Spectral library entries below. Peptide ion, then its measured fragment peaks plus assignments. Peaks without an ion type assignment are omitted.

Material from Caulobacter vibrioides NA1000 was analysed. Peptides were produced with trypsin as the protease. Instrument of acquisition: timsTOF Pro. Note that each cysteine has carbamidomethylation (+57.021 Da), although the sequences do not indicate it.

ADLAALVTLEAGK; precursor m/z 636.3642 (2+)
256.165 99 int. LAA
275.173 228 y3
282.144 70 b3-H2O
300.157 330 b3
343.197 137 a4
371.189 342 b4
386.206 190 y4-H2O
404.215 348 y4
424.216 158 b5-H2O
442.229 263 b5
443.254 60 int. VTLE
517.303 348 y5
555.318 126 b6
618.347 880 y6
654.377 84 b7
717.417 648 y7
830.499 999 y8
901.534 809 y9
972.573 538 y10
Posterior probability: 0.99

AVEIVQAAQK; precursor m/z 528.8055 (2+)
243.134 42 int. EI
257.162 43 y2-H2O
258.145 56 y2-NH3
271.138 55 int. QAA
275.169 81 y2
299.171 83 int. VQA
300.154 261 b3
324.194 55 int. VEI-H2O
341.219 44 int. IVQ
342.203 42 int. VEI
346.208 174 y3
370.207 60 int. VQAA
385.246 35 a4
400.215 33 y4-NH3
412.256 28 int. IVQA
413.242 147 b4
417.246 343 y4
470.264 59 int. EIVQ
512.309 27 b5
545.306 567 y5
627.346 56 y6-NH3
644.374 999 y6
757.457 562 y7
868.485 130 y8-H2O
869.471 44 y8-NH3
886.500 559 y8
Posterior probability: 0.99

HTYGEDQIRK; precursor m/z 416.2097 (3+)
239.116 402 b2
286.184 234 y2-NH3
303.212 184 y2
322.137 300 int. TYG
384.168 266 b3-H2O
441.190 260 b4-H2O
504.758 379 y8++
527.329 999 y4-NH3
544.356 255 y4
560.243 210 a5
570.226 265 b5-H2O
588.241 284 b5
642.354 186 y5-NH3
659.384 749 y5
827.436 241 y7-H2O
845.446 706 y7
Posterior probability: 0.99